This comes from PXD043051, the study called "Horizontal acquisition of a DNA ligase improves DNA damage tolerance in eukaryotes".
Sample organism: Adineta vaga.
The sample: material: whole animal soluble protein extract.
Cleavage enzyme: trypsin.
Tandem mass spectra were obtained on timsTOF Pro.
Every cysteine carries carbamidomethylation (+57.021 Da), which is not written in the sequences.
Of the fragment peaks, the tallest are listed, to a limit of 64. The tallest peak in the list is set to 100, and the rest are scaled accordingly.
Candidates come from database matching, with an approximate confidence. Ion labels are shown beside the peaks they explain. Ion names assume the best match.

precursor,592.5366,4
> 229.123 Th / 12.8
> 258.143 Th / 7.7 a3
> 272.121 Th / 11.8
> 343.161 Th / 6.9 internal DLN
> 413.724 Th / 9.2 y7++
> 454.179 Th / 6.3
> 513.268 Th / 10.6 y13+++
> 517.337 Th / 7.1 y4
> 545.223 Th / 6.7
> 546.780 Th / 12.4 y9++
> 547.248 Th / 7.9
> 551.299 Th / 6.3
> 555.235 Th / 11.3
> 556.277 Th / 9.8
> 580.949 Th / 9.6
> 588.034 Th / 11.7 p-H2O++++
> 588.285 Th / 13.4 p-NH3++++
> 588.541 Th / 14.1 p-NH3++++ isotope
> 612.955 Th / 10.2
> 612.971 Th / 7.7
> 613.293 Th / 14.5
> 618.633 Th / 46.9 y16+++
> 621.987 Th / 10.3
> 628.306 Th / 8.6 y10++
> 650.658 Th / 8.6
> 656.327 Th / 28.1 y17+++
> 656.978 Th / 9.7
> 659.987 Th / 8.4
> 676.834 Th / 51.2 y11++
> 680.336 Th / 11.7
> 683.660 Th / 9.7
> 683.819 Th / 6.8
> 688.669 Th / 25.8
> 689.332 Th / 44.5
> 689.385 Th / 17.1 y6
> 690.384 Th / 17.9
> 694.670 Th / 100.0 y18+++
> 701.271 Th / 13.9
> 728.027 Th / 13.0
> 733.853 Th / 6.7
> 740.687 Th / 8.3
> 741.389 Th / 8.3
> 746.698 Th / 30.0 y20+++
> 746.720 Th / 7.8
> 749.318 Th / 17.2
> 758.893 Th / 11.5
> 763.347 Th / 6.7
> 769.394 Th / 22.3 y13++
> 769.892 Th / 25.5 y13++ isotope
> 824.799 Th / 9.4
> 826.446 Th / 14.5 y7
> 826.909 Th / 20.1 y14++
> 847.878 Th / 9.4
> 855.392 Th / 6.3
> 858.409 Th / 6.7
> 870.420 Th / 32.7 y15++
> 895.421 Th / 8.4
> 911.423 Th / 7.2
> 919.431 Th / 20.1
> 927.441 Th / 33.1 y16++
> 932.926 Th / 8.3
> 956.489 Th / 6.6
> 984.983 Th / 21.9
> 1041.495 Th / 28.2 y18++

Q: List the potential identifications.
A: [Acetyl]-SGVDLNSDGKPYHEHGDKIEK (confidence 0.99)

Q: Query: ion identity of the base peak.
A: m/z 694.670 is labelled y18+++, which refers to the last 18 residues (DLNSDGKPYHEHGDKIEK), charge 3+.